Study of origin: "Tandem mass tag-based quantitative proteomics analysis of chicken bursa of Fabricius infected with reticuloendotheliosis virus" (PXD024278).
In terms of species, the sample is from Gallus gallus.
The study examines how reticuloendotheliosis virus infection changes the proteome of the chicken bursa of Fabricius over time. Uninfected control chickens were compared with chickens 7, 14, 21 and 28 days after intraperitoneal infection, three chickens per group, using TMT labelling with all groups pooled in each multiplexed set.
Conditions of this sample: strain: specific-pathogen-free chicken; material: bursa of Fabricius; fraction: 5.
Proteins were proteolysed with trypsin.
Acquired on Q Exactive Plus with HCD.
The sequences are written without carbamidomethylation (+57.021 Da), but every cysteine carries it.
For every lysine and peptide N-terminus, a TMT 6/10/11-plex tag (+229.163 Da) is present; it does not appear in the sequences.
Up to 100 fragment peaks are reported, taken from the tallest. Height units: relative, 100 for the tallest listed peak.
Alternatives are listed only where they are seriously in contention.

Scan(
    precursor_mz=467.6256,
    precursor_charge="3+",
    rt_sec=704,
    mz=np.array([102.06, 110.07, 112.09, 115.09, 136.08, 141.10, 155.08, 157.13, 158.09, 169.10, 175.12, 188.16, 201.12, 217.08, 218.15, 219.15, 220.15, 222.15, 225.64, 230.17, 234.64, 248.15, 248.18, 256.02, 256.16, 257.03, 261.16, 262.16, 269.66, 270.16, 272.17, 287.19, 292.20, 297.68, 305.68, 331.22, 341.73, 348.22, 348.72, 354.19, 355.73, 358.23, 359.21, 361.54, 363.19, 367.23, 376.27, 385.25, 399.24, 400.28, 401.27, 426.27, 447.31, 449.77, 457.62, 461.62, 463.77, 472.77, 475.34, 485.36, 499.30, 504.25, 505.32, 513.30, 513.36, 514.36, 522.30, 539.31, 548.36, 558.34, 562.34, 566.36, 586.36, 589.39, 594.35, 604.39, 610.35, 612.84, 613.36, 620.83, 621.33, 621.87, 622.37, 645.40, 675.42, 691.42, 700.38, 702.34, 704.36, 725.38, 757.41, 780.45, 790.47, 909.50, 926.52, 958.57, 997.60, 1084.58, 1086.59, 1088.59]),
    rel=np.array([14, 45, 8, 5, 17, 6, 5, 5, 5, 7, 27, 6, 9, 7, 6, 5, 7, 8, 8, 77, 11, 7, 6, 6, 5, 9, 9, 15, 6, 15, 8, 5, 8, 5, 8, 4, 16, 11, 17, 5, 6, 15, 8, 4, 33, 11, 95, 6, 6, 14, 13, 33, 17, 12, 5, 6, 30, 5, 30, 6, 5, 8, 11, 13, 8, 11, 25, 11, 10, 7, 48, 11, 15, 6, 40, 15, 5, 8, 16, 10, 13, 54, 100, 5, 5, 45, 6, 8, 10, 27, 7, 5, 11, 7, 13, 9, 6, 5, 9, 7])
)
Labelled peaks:
* 376.27 = y1
* 475.34 = y2
* 604.39 = y3
* 691.42 = y4
* 958.57 = y7
* 287.19 = b1
* 222.15 = b2^2+
* 355.73 = b5^2+
* 399.24 = b6^2+
* 926.52 = b7
* 463.77 = b7^2+
* 513.30 = b8^2+
* 426.27 = b2-NH3
* 262.16 = b3-NH3^2+
* 594.35 = b4-NH3
* 297.68 = b4-NH3^2+
* 780.45 = b6-NH3
* 909.50 = b7-NH3
* 461.62 = p-H2O^3+
* 102.06 = imm. E
* 112.09 = imm. R-NH3
* 230.17 = whole tag
Best candidate: GRPAVSEVK (99%)
Modifications: only the fixed ones | Chemical formula: C56[13C]8H111N15[15N]2O17 | Calculated mass: 1399.8553 Da | Mass error: -0.2 ppm | Share of listed intensity explained: 34% | Bonds covered: 6 of 8 | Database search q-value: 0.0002 | Order not fixed by the main ion series: P3-V5
Probable second peptide in the scan: HTAADLGEK (3+), giving y2 505.32, b3 539.31, y3 562.34, b4 610.35, y4 675.42, b5 725.38